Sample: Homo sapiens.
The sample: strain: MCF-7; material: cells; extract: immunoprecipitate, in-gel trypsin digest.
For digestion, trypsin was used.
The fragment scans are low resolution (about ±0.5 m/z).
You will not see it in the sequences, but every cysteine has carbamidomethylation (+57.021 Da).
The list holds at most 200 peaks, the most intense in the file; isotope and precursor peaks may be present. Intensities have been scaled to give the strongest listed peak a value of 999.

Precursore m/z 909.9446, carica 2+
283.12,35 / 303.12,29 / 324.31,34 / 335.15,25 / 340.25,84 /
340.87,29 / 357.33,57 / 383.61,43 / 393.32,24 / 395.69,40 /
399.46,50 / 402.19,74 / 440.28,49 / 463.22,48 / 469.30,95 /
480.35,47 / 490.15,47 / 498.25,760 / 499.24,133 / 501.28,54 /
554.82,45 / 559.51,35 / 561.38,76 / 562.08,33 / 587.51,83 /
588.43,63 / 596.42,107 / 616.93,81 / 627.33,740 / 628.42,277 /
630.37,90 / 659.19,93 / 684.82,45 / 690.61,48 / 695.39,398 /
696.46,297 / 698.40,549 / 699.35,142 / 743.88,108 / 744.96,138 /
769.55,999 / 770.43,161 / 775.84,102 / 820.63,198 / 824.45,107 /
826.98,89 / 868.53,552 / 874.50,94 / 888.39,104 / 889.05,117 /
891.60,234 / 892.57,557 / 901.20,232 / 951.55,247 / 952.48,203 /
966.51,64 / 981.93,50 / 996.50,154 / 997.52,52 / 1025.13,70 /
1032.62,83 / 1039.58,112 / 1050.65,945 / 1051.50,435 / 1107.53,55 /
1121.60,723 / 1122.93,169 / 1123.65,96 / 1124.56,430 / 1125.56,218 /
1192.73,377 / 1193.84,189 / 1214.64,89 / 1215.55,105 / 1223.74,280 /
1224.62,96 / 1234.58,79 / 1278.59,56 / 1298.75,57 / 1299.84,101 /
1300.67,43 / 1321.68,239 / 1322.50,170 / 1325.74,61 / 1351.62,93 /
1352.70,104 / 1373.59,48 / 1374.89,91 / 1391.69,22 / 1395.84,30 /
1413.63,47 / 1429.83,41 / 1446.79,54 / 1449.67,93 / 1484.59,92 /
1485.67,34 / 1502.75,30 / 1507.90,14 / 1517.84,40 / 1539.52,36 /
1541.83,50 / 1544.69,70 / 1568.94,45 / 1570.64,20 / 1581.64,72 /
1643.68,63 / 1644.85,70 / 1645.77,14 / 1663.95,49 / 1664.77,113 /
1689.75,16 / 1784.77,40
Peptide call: [Delta:H(2)C(2)]-ELAQQVQQVAAEYCR - fairly high, 90%
PTMs: an acetaldehyde adduct on the N-terminus
Theoretical neutral mass: 1817.8730 Da
Explained intensity: 62%
Observed mass: 1817.875 Da
Residues whose order the peaks leave open: L2-A3
Identified fragments: 335.15 y2, 340.25 b3, 440.28 a4, 480.35 y3-H2O, 498.25 y3, 499.24 y3 iso1, 596.42 b5, 627.33 y4, 628.42 y4 iso1, 695.39 b6, 698.40 y5, 699.35 y5 iso1, 769.55 y6, 770.43 y6 iso1, 868.53 y7, 901.20 prec-H2O(2+), 951.55 b8, 996.50 y8, 997.52 y8 iso1, 1032.62 b9-H2O, 1050.65 b9, 1051.50 b9 iso1, 1107.53 y9-NH3, 1121.60 b10, 1124.56 y9, 1125.56 y9 iso1, 1192.73 b11, 1193.84 b11 iso1, 1223.74 y10, 1224.62 y10 iso1, 1321.68 b12, 1322.50 b12 iso1, 1351.62 y11, 1644.85 b14, 1663.95 y14